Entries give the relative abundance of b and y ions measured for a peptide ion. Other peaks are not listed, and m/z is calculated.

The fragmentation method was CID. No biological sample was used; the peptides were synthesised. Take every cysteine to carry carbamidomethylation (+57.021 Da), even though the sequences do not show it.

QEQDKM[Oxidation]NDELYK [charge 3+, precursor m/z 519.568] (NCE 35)
147.113:5 [y1+]
212.134:4 [y3++]
258.108:9 [b2+]
276.655:3 [y4++]
310.176:35 [y2+]
315.148:4 [b5++]
334.169:6 [y5++]
386.167:5 [b3+]
388.666:3 [b6++]
391.190:13 [y6++]
423.260:50 [y3+]
445.687:7 [b7++]
464.708:33 [y7++]
501.194:13 [b4+]
503.201:33 [b8++]
528.755:89 [y8++]
552.303:78 [y4+]
567.722:3 [b9++]
586.269:99 [y9++]
624.264:8 [b10++]
629.289:5 [b5+]
650.298:100 [y10++]
667.330:41 [y5+]
705.796:28 [b11++]
714.819:13 [y11++]
776.324:3 [b6+]
781.373:54 [y6+]
890.367:1 [b7+]
928.408:7 [y7+]
1056.503:1 [y8+]
1134.437:1 [b9+]

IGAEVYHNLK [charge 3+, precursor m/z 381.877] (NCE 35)
147.113:2 [y1+]
171.113:19 [b2+]
187.624:1 [y3++]
242.150:2 [b3+]
256.153:3 [y4++]
260.197:1 [y2+]
337.685:4 [y5++]
371.193:3 [b4+]
374.240:6 [y3+]
387.219:5 [y6++]
442.717:9 [b8++]
451.740:21 [y7++]
470.261:3 [b5+]
487.259:100 [y8++]
499.259:1 [b9++]
511.299:13 [y4+]
633.324:1 [b6+]
674.362:15 [y5+]
770.383:1 [b7+]
773.430:7 [y6+]
884.426:4 [b8+]
902.473:2 [y7+]

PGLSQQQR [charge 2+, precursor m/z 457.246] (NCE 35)
155.081:32 [b2+]
175.119:25 [y1+]
268.166:21 [b3+]
280.151:3 [y4++]
303.178:27 [y2+]
323.667:7 [y5++]
355.198:16 [b4+]
380.209:52 [y6++]
408.720:35 [y7++]
431.236:58 [y3+]
483.256:8 [b5+]
559.295:51 [y4+]
611.315:25 [b6+]
646.327:100 [y5+]
739.373:19 [b7+]
759.411:35 [y6+]
816.432:46 [y7+]

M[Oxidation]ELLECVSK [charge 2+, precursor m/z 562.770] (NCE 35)
234.145:11 [y2+]
247.126:1 [y4++]
277.085:31 [b2+]
311.647:1 [y5++]
333.213:4 [y3+]
368.189:1 [y6++]
390.169:62 [b3+]
424.731:2 [y7++]
489.252:2 [y8++]
493.244:28 [y4+]
503.253:22 [b4+]
622.286:66 [y5+]
632.296:10 [b5+]
735.371:100 [y6+]
792.327:2 [b6+]
848.455:73 [y7+]
891.395:11 [b7+]
977.497:8 [y8+]
978.427:8 [b8+]

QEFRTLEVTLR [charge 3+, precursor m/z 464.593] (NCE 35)
175.119:8 [y1+]
195.129:4 [y3++]
244.663:9 [y4++]
258.108:4 [b2+]
281.143:2 [b4++]
288.203:12 [y2+]
309.184:11 [y5++]
331.666:1 [b5++]
365.727:23 [y6++]
388.208:11 [b6++]
389.251:45 [y3+]
416.250:69 [y7++]
452.730:35 [b7++]
488.319:54 [y4+]
494.301:10 [y8++]
502.264:4 [b8++]
552.788:3 [b9++]
561.278:1 [b4+]
567.835:49 [y9++]
609.330:2 [b10++]
617.362:100 [y5+]
632.356:7 [y10++]
662.326:1 [b5+]
730.446:2 [y6+]
775.410:1 [b6+]
831.493:11 [y7+]
904.452:1 [b7+]
987.595:1 [y8+]

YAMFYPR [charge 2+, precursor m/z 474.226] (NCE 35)
175.119:1 [y1+]
235.108:42 [b2+]
272.172:9 [y2+]
357.176:27 [y5++]
366.148:16 [b3+]
392.694:1 [y6++]
435.235:35 [y3+]
513.217:11 [b4+]
582.303:55 [y4+]
676.280:5 [b5+]
713.344:100 [y5+]
773.333:1 [b6+]
784.381:8 [y6+]

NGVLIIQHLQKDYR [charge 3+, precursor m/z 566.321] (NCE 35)
169.595:1 [y2++]
172.072:1 [b2+]
175.119:1 [y1+]
227.108:1 [y3++]
271.140:15 [b3+]
291.156:1 [y4++]
338.182:27 [y2+]
355.185:1 [y5++]
384.224:3 [b4+]
438.259:2 [b8++]
453.209:1 [y3+]
480.257:5 [y7++]
497.308:2 [b5+]
544.286:6 [y8++]
581.304:1 [y4+]
600.828:11 [y9++]
610.392:1 [b6+]
657.370:29 [y10++]
680.391:20 [b12++]
709.363:1 [y5+]
713.912:100 [y11++]
738.451:1 [b7+]
763.446:7 [y12++]
791.957:2 [y13++]
822.447:1 [y6+]
875.510:1 [b8+]
959.506:1 [y7+]
988.594:1 [b9+]
1116.652:1 [b10+]
1200.648:1 [y9+]

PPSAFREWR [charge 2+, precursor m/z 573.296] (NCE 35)
175.119:4 [y1+]
195.113:1 [b2+]
282.145:1 [b3+]
323.675:1 [y4++]
353.182:1 [b4+]
361.198:100 [y2+]
393.201:1 [b7++]
397.209:1 [y5++]
432.727:1 [y6++]
476.243:8 [y7++]
486.240:2 [b8++]
490.241:4 [y3+]
500.250:2 [b5+]
524.770:24 [y8++]
646.342:1 [y4+]
656.352:6 [b6+]
785.394:91 [b7+]
793.410:1 [y5+]
864.448:1 [y6+]
951.480:2 [y7+]
971.473:8 [b8+]
1048.532:2 [y8+]

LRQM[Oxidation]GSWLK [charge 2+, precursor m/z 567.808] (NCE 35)
260.197:18 [y2+]
267.158:1 [y4++]
270.192:5 [b2+]
273.147:1 [b4++]
295.668:1 [y5++]
301.658:1 [b5++]
345.174:3 [b6++]
369.186:1 [y6++]
398.251:4 [b3+]
433.215:2 [y7++]
438.213:7 [b7++]
446.276:10 [y3+]
494.755:11 [b8++]
511.266:10 [y8++]
533.308:6 [y4+]
545.286:13 [b4+]
590.330:6 [y5+]
602.308:4 [b5+]
689.340:11 [b6+]
737.365:4 [y6+]
865.424:7 [y7+]
875.419:50 [b7+]
988.503:100 [b8+]
1021.525:1 [y8+]

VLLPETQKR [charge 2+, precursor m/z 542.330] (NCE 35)
175.119:1 [y1+]
213.160:25 [b2+]
266.664:1 [y4++]
303.214:1 [y2+]
326.244:9 [b3+]
331.185:1 [y5++]
379.711:45 [y6++]
423.297:1 [b4+]
431.272:1 [y3+]
436.253:62 [y7++]
455.274:1 [b8++]
492.795:7 [y8++]
532.320:8 [y4+]
552.339:1 [b5+]
653.387:1 [b6+]
661.363:4 [y5+]
758.416:100 [y6+]
781.445:1 [b7+]
871.500:12 [y7+]
909.540:1 [b8+]
984.584:1 [y8+]